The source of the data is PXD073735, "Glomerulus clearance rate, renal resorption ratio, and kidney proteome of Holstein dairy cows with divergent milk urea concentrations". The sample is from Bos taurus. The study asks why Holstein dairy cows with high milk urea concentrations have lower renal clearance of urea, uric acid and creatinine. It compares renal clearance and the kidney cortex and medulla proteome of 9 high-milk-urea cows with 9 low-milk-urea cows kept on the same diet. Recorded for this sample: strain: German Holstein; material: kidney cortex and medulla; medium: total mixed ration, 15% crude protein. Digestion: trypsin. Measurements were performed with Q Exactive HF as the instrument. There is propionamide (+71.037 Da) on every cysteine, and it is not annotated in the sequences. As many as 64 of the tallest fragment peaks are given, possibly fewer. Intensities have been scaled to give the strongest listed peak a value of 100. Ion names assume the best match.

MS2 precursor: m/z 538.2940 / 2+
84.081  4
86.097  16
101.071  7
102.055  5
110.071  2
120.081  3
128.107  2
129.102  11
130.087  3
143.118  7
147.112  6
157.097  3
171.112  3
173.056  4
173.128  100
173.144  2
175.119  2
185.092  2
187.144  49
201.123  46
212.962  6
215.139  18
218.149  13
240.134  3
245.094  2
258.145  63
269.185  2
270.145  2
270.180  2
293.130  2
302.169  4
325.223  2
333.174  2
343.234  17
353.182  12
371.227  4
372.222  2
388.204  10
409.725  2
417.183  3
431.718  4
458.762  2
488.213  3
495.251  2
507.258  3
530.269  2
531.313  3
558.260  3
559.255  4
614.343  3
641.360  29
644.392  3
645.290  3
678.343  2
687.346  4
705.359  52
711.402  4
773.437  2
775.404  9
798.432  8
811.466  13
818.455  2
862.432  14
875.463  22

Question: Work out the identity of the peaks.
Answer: y1 (147.112), y2 (218.149), y5 (507.258), y7 (705.359), y7^2 (353.182), y8^2 (409.725), y9 (875.463), b2 (201.123), b3 (258.145), b4 (371.227), y1-H2O (129.102), y1-NH3 (130.087), y4-CH4SO (372.222), y7-CH4SO (641.360), y7-H2O (687.346), y9-CH4SO (811.466), b3-H2O (240.134), a2 (173.128), a4 (343.234), int GL-CO (143.118), int VG (157.097), int GL (171.112), int PTA (270.145), int VGL (270.180), int PTAM[Oxidation]A (488.213), int PTAM[Oxidation]AA (559.255), Imm-K-NH3 (84.081), Imm-L/I (86.097)

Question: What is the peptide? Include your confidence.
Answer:
* TVGLPTAM[Oxidation]AAK (99%)
Looks chimeric with: TISPM[Oxidation]VVDAK, 2+, precursor 538.79. Ions: b2 (215.139), b3 (302.169), y3 (333.174), y5 (531.313), y6 (678.343), y7 (775.404), y8 (862.432)